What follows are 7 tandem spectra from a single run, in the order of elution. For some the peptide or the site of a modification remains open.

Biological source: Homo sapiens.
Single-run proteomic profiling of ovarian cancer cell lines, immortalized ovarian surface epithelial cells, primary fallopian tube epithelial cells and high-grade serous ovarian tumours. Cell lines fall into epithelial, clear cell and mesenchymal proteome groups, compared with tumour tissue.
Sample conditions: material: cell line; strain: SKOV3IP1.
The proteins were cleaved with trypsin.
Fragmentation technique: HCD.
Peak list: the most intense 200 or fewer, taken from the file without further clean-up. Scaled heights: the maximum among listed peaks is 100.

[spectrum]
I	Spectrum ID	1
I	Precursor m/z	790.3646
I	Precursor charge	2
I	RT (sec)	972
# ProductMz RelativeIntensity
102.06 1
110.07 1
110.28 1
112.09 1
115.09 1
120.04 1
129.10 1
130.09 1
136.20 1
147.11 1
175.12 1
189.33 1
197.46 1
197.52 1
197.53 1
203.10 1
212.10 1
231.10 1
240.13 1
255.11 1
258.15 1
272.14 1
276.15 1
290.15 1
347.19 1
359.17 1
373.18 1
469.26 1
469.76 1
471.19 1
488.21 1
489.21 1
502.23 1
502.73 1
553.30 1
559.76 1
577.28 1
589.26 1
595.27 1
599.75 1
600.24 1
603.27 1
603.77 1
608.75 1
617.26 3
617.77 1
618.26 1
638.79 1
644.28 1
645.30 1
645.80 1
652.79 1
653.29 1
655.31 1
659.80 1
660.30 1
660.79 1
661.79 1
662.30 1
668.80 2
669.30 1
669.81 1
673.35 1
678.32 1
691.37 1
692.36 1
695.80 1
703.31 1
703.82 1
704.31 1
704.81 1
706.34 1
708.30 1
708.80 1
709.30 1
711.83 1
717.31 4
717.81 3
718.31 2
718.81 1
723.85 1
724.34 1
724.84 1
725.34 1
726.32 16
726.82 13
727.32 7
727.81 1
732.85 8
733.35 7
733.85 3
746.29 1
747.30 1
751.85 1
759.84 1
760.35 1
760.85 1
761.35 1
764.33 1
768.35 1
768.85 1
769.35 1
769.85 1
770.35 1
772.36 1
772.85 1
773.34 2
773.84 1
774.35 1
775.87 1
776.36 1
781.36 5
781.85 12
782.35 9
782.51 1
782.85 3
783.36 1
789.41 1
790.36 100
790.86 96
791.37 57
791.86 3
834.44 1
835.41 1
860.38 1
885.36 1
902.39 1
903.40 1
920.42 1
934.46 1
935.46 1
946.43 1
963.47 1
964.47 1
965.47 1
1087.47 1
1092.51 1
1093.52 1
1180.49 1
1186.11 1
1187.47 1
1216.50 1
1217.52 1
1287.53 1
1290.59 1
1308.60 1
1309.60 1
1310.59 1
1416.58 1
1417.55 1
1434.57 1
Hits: {"DRSEEERTTEAEK": 0.99}
Share of listed intensity explained: 83%
Bond coverage: 11 of 12
Peak labels: [(790.36, "precursor++"), (790.86, "precursor++ iso1"), (791.37, "precursor++ iso2"), (781.85, "precursor-NH3++"), (782.35, "precursor-NH3++ iso1"), (732.85, "y12++"), (733.35, "y12++ iso1"), (781.36, "precursor-H2O++"), (717.31, "b12++"), (733.85, "y12++ iso2"), (717.81, "b12++ iso1"), (782.85, "precursor-NH3++ iso2"), (718.31, "b12++ iso2"), (963.47, "y8+"), (255.11, "b2-NH3+"), (129.10, "y1-H2O+"), (488.21, "b4+"), (272.14, "b2+"), (746.29, "b6+"), (147.11, "y1+"), (834.44, "y7+"), (964.47, "y8+ iso1"), (724.84, "y12-NH3++ iso1"), (724.34, "y12-NH3++"), (1308.60, "y11+"), (1092.51, "y9+"), (347.19, "y3+"), (652.79, "b11++"), (258.15, "y2-H2O+"), (723.85, "y12-H2O++"), (130.09, "y1-NH3+"), (783.36, "precursor-NH3++ iso3"), (653.29, "b11++ iso1"), (1216.50, "b10-NH3+"), (1093.52, "y9+ iso1"), (577.28, "y5+"), (102.06, "immonium E"), (965.47, "y8+ iso2"), (678.32, "y6+"), (1309.60, "y11+ iso1"), (725.34, "y12-NH3++ iso2"), (276.15, "y2+"), (708.80, "b12-NH3++"), (902.39, "b7+"), (747.30, "b6+ iso1"), (644.28, "b11-NH3++"), (1290.59, "y11-H2O+"), (1217.52, "b10-NH3+ iso1"), (885.36, "b7-NH3+"), (708.30, "b12-H2O++"), (608.75, "b10-NH3++"), (718.81, "b12++ iso3"), (903.40, "b7+ iso1"), (709.30, "b12-NH3++ iso1"), (1087.47, "b9-NH3+"), (502.23, "b8++"), (471.19, "b4-NH3+"), (645.80, "y11-H2O++"), (1416.58, "b12-NH3+"), (1287.53, "b11-NH3+"), (112.09, "immonium R-NH3"), (359.17, "b3+"), (231.10, "internal TE"), (489.21, "b4+ iso1"), (502.73, "b8++ iso1"), (203.10, "internal TT"), (373.18, "internal RSE")]

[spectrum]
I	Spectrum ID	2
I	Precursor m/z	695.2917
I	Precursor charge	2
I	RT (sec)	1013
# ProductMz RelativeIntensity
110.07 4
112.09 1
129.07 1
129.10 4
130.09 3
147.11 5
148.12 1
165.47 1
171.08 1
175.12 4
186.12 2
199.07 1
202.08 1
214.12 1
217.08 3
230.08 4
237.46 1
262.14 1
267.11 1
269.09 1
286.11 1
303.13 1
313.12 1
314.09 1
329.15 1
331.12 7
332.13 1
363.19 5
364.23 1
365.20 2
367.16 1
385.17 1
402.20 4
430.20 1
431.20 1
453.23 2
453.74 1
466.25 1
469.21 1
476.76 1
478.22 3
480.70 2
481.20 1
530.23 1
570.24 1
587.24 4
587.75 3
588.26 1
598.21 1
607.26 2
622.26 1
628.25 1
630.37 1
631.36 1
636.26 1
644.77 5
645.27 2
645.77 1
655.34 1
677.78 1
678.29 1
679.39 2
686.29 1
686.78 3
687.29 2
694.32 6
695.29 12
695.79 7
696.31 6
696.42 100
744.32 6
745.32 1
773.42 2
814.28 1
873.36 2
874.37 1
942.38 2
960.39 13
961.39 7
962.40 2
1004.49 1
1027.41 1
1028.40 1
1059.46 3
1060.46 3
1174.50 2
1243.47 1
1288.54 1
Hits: {"TN(+0.98)NVSEHEDTDK": 0.80, "TNN(+0.98)VSEHEDTDK": 0.20}
Peak labels for the leading candidate: [(960.39, "y8+"), (695.29, "precursor++"), (961.39, "y8+ iso1"), (695.79, "precursor++ iso1"), (331.12, "b3+"), (744.32, "y6+"), (147.11, "y1+"), (644.77, "y11++"), (363.19, "y3+"), (129.10, "y1-H2O+"), (230.08, "internal N(+0.98)N"), (110.07, "immonium H"), (402.20, "a4+"), (686.78, "precursor-NH3++"), (1059.46, "y9+"), (217.08, "b2+"), (478.22, "y4+"), (130.09, "y1-NH3+"), (1060.46, "y9+ iso1"), (186.12, "internal NV-CO"), (480.70, "y8++"), (962.40, "y8+ iso2"), (687.29, "precursor-NH3++ iso1"), (873.36, "y7+"), (645.27, "y11++ iso1"), (607.26, "y5+"), (942.38, "y8-H2O+"), (530.23, "y9++"), (745.32, "y6+ iso1"), (1027.41, "b9+"), (686.29, "precursor-H2O++"), (262.14, "y2+"), (303.13, "a3+"), (199.07, "b2-H2O+"), (636.26, "y11-NH3++"), (481.20, "y8++ iso1"), (430.20, "b4+"), (329.15, "internal N(+0.98)NV"), (1243.47, "b11+"), (874.37, "y7+ iso1"), (267.11, "internal EH"), (1288.54, "y11+"), (313.12, "b3-H2O+"), (214.12, "internal NV"), (202.08, "internal N(+0.98)N-CO"), (148.12, "y1+ iso1"), (645.77, "y11++ iso2"), (314.09, "b3-NH3+")]

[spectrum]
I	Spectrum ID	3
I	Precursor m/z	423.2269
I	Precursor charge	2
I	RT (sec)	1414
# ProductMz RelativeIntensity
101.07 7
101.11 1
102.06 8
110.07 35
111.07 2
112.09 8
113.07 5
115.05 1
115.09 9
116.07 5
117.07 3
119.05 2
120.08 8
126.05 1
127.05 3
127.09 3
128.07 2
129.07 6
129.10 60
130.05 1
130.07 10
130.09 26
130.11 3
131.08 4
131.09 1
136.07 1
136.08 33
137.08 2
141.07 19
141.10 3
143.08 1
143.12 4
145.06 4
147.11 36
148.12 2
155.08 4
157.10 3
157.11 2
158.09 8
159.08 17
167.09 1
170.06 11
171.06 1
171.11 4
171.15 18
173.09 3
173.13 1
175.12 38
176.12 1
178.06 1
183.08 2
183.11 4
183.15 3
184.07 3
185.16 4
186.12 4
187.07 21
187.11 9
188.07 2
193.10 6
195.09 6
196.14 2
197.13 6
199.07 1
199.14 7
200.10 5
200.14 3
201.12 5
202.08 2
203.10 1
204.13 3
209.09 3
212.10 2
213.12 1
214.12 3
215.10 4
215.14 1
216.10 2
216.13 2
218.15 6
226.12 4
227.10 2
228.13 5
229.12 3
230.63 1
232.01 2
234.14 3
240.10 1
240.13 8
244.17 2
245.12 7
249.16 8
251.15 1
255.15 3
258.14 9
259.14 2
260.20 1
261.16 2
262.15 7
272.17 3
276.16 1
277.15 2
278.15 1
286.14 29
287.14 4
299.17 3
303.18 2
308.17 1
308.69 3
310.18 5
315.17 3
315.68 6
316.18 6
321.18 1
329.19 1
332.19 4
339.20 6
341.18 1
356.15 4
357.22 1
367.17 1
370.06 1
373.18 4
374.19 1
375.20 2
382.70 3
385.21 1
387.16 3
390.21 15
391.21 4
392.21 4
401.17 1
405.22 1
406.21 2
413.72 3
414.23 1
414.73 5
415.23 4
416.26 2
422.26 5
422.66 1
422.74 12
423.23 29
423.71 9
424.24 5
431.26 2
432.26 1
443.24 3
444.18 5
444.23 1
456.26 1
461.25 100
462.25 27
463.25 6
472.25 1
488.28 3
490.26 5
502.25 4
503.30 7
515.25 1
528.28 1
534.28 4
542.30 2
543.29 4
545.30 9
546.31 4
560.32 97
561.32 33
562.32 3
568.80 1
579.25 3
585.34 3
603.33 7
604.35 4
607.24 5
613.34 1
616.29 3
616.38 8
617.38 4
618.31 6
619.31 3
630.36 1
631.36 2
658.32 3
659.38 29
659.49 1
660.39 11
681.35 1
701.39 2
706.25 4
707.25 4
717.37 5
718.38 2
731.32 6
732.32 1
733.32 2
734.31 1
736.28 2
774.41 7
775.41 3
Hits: {"ADVVAQSR": 0.99}
Share of listed intensity explained: 39%
Bond coverage: 7 of 7
Peak labels: [(461.25, "y4+"), (560.32, "y5+"), (175.12, "y1+"), (561.32, "y5+ iso1"), (659.38, "y6+"), (286.14, "b3+"), (462.25, "y4+ iso1"), (187.07, "b2+"), (159.08, "a2+"), (390.21, "y3+"), (660.39, "y6+ iso1"), (258.14, "a3+"), (158.09, "y1-NH3+"), (112.09, "immonium R-NH3"), (262.15, "y2+"), (101.07, "immonium Q"), (774.41, "y7+"), (245.12, "y2-NH3+"), (463.25, "y4+ iso2"), (543.29, "y5-NH3+"), (391.21, "y3+ iso1"), (373.18, "y3-NH3+"), (775.41, "y7+ iso1"), (562.32, "y5+ iso2"), (443.24, "y4-H2O+"), (299.17, "internal VAQ"), (157.11, "y1-H2O+"), (188.07, "b2+ iso1"), (385.21, "b4+"), (374.19, "y3-NH3+ iso1"), (176.12, "y1+ iso1")]

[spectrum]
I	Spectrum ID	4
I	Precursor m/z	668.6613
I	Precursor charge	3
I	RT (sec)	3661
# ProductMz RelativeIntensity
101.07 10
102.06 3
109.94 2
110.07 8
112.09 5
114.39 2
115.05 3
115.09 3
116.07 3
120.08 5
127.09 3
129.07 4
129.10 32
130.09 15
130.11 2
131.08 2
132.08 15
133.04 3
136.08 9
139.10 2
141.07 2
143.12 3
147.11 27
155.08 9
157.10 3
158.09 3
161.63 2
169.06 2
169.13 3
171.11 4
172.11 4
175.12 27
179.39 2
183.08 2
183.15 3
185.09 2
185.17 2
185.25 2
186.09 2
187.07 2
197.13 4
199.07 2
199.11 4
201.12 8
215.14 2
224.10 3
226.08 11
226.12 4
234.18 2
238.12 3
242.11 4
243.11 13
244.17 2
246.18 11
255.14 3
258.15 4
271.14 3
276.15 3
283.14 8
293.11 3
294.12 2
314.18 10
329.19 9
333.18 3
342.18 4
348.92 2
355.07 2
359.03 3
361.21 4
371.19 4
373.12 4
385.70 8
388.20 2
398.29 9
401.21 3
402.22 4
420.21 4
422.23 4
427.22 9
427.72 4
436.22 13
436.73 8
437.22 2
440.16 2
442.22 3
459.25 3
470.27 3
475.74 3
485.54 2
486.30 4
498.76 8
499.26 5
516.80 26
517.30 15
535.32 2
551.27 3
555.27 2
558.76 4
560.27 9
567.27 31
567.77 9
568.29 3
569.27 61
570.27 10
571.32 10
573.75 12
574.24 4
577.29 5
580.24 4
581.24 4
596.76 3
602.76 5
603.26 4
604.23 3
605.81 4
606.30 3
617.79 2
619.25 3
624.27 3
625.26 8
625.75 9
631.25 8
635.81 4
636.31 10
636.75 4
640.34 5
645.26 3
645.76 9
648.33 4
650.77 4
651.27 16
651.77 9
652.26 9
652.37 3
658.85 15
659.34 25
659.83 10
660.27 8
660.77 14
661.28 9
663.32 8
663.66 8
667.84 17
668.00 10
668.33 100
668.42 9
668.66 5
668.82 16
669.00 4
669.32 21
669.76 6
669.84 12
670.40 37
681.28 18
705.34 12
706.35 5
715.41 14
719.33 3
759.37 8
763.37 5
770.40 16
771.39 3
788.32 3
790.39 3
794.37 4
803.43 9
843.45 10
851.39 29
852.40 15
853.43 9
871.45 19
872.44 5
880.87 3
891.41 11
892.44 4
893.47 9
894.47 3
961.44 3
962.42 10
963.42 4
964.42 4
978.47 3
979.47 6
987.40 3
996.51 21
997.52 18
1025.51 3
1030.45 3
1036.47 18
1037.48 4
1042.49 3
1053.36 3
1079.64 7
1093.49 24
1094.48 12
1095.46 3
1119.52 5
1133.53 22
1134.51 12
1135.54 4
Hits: {"RKLPC(+57.02)DTPGQGLTC(+57.02)SGEK": 0.99}
Share of listed intensity explained: 29%
Bond coverage: 13 of 17
Peak labels: [(129.10, "y1-H2O+"), (567.27, "y11++"), (851.39, "y8+"), (147.11, "y1+"), (1133.53, "y11+"), (871.45, "b7+"), (681.28, "y6+"), (997.52, "a9+"), (1036.47, "y10+"), (770.40, "b6+"), (130.09, "y1-NH3+"), (852.40, "y8+ iso1"), (436.22, "b7++"), (243.11, "internal GQG"), (962.42, "y9-NH3+"), (843.45, "a7+"), (101.07, "immonium Q"), (427.22, "b7-H2O++"), (853.43, "b7-H2O+"), (567.77, "y11++ iso1"), (398.29, "b3+"), (385.70, "b6++"), (436.73, "b7++ iso1"), (283.14, "internal PGQ"), (979.47, "y9+"), (112.09, "immonium R-NH3"), (577.29, "b10++"), (668.66, "precursor+++"), (420.21, "y4+"), (258.15, "y2-H2O+"), (558.76, "y11-NH3++"), (669.00, "precursor+++ iso1"), (1037.48, "y10+ iso1"), (580.24, "y5+"), (427.72, "b7-H2O++ iso1"), (373.12, "internal PC(+57.02)D"), (794.37, "y7+"), (964.42, "y9-NH3+ iso2"), (963.42, "y9-NH3+ iso1"), (605.81, "b11++"), (333.18, "y3+"), (1025.51, "b9+"), (961.44, "y9-H2O+"), (568.29, "b10-H2O++"), (276.15, "y2+"), (102.06, "immonium E"), (133.04, "immonium C(cam)"), (617.79, "y12++"), (130.11, "y1-H2O+ iso1")]

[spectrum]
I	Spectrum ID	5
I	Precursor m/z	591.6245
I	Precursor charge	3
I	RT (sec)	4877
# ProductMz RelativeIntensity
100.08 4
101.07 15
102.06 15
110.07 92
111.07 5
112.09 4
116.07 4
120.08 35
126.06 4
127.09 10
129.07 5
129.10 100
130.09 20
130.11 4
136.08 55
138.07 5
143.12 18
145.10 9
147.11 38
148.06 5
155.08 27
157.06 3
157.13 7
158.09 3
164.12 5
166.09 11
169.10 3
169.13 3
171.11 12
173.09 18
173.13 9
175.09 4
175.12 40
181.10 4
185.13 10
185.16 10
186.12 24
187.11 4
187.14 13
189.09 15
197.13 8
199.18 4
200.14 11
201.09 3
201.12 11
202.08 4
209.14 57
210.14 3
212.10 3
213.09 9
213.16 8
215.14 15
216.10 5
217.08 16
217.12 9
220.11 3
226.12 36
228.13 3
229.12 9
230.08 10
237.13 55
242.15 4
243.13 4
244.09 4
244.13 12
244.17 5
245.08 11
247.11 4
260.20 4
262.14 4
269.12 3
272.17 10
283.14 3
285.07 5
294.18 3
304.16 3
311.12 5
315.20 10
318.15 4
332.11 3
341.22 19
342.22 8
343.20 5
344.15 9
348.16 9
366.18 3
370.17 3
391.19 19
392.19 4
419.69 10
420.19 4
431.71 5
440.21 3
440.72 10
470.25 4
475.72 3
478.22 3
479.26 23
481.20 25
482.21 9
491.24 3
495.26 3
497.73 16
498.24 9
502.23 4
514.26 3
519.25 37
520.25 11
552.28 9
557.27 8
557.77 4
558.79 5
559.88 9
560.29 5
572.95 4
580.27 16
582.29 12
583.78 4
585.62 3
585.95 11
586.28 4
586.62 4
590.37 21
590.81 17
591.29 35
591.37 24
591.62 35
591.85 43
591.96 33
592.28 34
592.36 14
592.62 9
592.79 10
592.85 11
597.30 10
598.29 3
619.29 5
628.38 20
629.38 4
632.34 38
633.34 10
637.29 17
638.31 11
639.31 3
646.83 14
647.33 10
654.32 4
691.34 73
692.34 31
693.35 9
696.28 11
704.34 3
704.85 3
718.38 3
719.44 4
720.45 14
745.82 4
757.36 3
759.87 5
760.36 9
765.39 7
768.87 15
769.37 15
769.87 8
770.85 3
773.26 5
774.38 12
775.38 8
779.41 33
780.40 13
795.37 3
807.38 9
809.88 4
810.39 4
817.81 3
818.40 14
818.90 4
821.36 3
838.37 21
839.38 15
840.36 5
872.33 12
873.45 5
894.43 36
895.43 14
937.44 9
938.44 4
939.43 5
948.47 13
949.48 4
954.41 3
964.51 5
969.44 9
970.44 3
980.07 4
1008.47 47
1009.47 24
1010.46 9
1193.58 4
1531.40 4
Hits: {"HVEDVGKNDFLQSER": 0.99}
Share of listed intensity explained: 43%
Bond coverage: 14 of 14
Peak labels: [(110.07, "immonium H"), (209.14, "a2+"), (237.13, "b2+"), (1008.47, "y8+"), (175.12, "y1+"), (632.34, "y5+"), (519.25, "y4+"), (894.43, "y7+"), (591.62, "precursor+++"), (120.08, "immonium F"), (779.41, "y6+"), (591.96, "precursor+++ iso1"), (481.20, "b4+"), (1009.47, "y8+ iso1"), (186.12, "internal GK"), (391.19, "y3+"), (637.29, "b6+"), (580.27, "b5+"), (497.73, "b9++"), (217.08, "internal SE"), (768.87, "y13++"), (102.06, "immonium E"), (769.37, "y13++ iso1"), (101.07, "immonium Q"), (189.09, "internal SE-CO"), (818.40, "y14++"), (895.43, "y7+ iso1"), (646.83, "y11++"), (201.12, "internal VE-CO"), (245.08, "internal ED"), (585.95, "precursor-NH3+++"), (520.25, "y4+ iso1"), (633.34, "y5+ iso1"), (597.30, "y10++"), (647.33, "y11++ iso1"), (230.08, "internal ND"), (482.21, "b4+ iso1"), (760.36, "y13-NH3++"), (552.28, "a5+"), (348.16, "b3-H2O+"), (229.12, "internal VE"), (344.15, "internal VED"), (769.87, "y13++ iso2"), (765.39, "b7+"), (431.71, "b8-NH3++"), (759.87, "y13-H2O++"), (619.29, "b6-H2O+"), (216.10, "internal QS"), (111.07, "immonium H iso1"), (502.23, "y4-NH3+"), (818.90, "y14++ iso1"), (202.08, "internal ND-CO"), (586.28, "precursor-NH3+++ iso1"), (242.15, "internal LQ"), (1193.58, "y10+"), (112.09, "immonium R-NH3"), (586.62, "precursor-NH3+++ iso2"), (809.88, "y14-NH3++"), (810.39, "y14-NH3++ iso1"), (158.09, "y1-NH3+"), (210.14, "a2+ iso1"), (366.18, "b3+"), (585.62, "precursor-H2O+++"), (704.34, "y12++"), (304.16, "y2+")]

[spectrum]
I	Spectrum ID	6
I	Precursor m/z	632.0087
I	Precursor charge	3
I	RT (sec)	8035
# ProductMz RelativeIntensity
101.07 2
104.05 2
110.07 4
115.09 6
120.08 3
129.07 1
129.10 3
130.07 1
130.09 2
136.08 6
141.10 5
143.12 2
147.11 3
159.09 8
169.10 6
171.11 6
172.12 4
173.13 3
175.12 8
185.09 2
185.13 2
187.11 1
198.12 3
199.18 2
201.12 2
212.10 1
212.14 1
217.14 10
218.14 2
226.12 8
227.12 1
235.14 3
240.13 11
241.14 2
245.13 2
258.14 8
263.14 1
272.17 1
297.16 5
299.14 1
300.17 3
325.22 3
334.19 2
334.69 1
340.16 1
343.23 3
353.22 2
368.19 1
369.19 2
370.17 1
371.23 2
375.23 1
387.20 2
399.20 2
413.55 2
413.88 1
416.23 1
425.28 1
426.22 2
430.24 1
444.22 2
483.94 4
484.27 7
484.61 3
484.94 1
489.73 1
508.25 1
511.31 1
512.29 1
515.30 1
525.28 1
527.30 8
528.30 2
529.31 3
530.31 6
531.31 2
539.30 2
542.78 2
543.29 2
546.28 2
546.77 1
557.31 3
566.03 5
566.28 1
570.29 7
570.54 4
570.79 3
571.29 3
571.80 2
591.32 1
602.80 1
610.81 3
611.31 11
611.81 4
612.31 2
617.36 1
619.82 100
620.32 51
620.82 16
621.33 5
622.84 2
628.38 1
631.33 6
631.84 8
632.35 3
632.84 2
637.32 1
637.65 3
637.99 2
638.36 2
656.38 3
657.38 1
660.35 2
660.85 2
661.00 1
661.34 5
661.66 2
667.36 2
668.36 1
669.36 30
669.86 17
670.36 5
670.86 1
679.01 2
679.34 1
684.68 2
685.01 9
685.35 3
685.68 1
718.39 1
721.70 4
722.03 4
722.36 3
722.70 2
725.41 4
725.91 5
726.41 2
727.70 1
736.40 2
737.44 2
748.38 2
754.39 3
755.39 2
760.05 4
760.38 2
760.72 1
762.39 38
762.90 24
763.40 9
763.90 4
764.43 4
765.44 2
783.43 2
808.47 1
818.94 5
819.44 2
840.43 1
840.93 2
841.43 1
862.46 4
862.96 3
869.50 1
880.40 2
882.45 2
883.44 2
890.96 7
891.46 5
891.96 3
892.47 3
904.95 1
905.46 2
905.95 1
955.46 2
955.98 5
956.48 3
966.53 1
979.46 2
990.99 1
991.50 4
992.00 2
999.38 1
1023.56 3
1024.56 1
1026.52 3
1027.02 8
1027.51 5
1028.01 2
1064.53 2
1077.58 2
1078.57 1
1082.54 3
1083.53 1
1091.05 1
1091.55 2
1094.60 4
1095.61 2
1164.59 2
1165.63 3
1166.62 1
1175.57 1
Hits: {"LGSLWVPGGQGGSGNPVRR": 0.90}
Share of listed intensity explained: 54%
Bond coverage: 8 of 18
Peak labels: [(619.82, "y13++"), (620.32, "y13++ iso1"), (762.39, "y15++"), (669.36, "y14++"), (762.90, "y15++ iso1"), (669.86, "y14++ iso1"), (620.82, "y13++ iso2"), (240.13, "b3-H2O+"), (611.31, "y13-NH3++"), (763.40, "y15++ iso2"), (258.14, "b3+"), (159.09, "immonium W"), (175.12, "y1+"), (890.96, "y18++"), (171.11, "b2+"), (621.33, "y13++ iso3"), (891.46, "y18++ iso1"), (670.36, "y14++ iso2"), (818.94, "y16++"), (611.81, "y13-NH3++ iso1"), (862.46, "y17++"), (763.90, "y15++ iso3"), (529.31, "a5+"), (300.17, "internal LW"), (343.23, "a4+"), (557.31, "b5+"), (656.38, "b6+"), (891.96, "y18++ iso2"), (892.47, "y18++ iso3"), (862.96, "y17++ iso1"), (173.13, "internal SL-CO"), (610.81, "y13-H2O++"), (819.44, "y16++ iso1"), (353.22, "b4-H2O+"), (660.85, "y14-H2O++ iso1"), (660.35, "y14-H2O++"), (882.45, "y9-NH3+"), (101.07, "immonium Q"), (612.31, "y13-NH3++ iso2"), (539.30, "b5-H2O+"), (444.22, "internal GSLW"), (387.20, "internal SLW"), (371.23, "b4+"), (542.78, "y11++"), (143.12, "a2+"), (369.19, "internal SLW-H2O"), (201.12, "internal SL"), (241.14, "b3-H2O+ iso1"), (272.17, "internal LW-CO"), (670.86, "y14++ iso3"), (628.38, "a6+"), (368.19, "internal GNPV"), (340.16, "internal PGGQ"), (212.10, "internal NP")]

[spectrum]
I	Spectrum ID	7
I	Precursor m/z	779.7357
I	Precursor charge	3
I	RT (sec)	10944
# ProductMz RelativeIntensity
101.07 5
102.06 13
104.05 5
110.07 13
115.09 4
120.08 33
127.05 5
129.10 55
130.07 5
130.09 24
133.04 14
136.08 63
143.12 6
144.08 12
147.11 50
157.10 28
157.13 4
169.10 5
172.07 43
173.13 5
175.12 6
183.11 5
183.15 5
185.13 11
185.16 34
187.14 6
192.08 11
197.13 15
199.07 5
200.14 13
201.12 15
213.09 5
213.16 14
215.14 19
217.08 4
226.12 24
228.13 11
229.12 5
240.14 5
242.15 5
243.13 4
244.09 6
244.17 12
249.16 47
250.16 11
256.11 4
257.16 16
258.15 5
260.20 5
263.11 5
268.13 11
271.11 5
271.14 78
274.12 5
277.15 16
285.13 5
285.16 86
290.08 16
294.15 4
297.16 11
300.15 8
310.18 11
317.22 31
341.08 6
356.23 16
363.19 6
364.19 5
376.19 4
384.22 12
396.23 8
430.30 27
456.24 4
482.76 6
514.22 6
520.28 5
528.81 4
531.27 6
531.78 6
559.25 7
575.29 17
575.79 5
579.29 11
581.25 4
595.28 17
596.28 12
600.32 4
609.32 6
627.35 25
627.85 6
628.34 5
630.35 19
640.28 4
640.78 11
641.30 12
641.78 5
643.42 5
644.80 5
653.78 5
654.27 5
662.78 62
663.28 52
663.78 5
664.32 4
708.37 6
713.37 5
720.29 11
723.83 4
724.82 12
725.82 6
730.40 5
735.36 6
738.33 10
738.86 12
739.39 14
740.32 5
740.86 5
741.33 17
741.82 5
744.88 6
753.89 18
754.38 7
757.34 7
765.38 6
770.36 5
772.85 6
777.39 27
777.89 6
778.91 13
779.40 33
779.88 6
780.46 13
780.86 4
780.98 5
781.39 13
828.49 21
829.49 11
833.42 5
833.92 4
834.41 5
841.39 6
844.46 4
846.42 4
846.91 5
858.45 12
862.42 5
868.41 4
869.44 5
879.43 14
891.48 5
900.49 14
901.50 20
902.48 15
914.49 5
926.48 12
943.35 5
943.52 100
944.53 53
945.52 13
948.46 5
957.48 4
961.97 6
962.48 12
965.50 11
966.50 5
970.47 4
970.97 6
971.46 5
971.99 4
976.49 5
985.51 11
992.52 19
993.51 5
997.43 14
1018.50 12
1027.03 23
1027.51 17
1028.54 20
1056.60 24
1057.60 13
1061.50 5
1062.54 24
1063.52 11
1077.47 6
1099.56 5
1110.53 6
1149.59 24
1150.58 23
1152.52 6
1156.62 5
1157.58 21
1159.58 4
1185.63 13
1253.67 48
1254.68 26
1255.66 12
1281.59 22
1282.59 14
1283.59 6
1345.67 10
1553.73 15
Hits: {"NGLLTEHNIC(+57.02)EIN(+0.98)GQNVIGLK": 0.98}
Share of listed intensity explained: 31%
Bond coverage: 15 of 20
Peak labels: [(943.52, "y9+"), (285.16, "b3+"), (129.10, "y1-H2O+"), (944.53, "y9+ iso1"), (147.11, "y1+"), (172.07, "b2+"), (317.22, "y3+"), (430.30, "y4+"), (130.09, "y1-NH3+"), (1056.60, "y10+"), (1027.03, "y18++"), (1281.59, "b11+"), (828.49, "y8+"), (992.52, "b9+"), (257.16, "a3+"), (133.04, "immonium C(cam)"), (1282.59, "b11+ iso1"), (879.43, "b8+"), (102.06, "immonium E"), (110.07, "immonium H"), (1185.63, "y11+"), (384.22, "internal NVIG"), (962.48, "y17-NH3++ iso1"), (144.08, "a2+"), (641.30, "b11++"), (1018.50, "y18-NH3++"), (829.49, "y8+ iso1"), (268.13, "b3-NH3+"), (1345.67, "y12+"), (961.97, "y17-NH3++"), (1283.59, "b11+ iso2"), (765.38, "b7+"), (970.97, "y17++ iso1"), (101.07, "immonium Q"), (643.42, "y6+"), (520.28, "y10-NH3++"), (260.20, "y2+"), (528.81, "y10++"), (970.47, "y17++"), (846.42, "y15-H2O++")]